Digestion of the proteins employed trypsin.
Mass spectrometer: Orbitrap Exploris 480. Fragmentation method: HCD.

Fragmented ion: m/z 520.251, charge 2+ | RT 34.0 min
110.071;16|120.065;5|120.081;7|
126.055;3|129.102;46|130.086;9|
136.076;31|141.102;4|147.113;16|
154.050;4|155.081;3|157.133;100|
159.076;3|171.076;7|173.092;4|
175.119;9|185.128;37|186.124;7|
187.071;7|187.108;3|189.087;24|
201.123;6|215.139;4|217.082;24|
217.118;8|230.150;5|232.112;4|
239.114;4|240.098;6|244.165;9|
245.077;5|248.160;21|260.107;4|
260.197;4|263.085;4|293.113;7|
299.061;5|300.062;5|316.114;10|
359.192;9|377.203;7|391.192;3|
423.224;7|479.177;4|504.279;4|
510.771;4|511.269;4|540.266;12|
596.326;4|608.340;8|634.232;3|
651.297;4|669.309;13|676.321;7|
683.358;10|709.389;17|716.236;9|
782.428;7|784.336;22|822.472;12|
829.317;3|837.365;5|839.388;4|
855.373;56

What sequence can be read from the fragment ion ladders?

The precursor has m/z 520.251 and charge 2+, which gives a neutral mass of 1038.487 Da.

The y series is read from the C-terminus and starts from water plus a proton (19.018):
y1 147.113: +128.095 = K
y2 248.160: +101.047 = T
y3 377.203: +129.043 = E
y4 540.266: +163.063 = Y
y5 669.309: +129.043 = E
y6 784.336: +115.027 = D
y7 855.373: +71.037 = A
What remains between the final y ion and the whole peptide (MH+)? 184.12 = a gap that could be A + L/I

So far the sequence reads (184.12 Da)ADEYETK, with masses in place of the unread parts.

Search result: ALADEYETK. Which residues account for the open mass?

The gap of 184.12 is AL, calculated 184.121.
The peptide's calculated mass is 1038.487 Da.

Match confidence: 99%
Interpreted peaks:
- 129.102: y1-H2O
- 130.086: y1-NH3
- 136.076: Imm-Y
- 147.113: y1
- 157.133: a2
- 159.076: int. AD-CO
- 185.128: b2
- 187.071: int. AD
- 230.150: y2-H2O
- 245.077: int. DE
- 248.160: y2
- 293.113: int. EY
- 316.114: int. ADE
- 359.192: y3-H2O
- 377.203: y3
- 479.177: int. ADEY
- 540.266: y4
- 651.297: y5-H2O
- 669.309: y5
- 784.336: y6
- 837.365: y7-H2O
- 855.373: y7
Another precursor seems to contribute: SELTGKFEK (2+), giving b2 217.082, y3 423.224, y5 608.340, y6 709.389, y7 822.472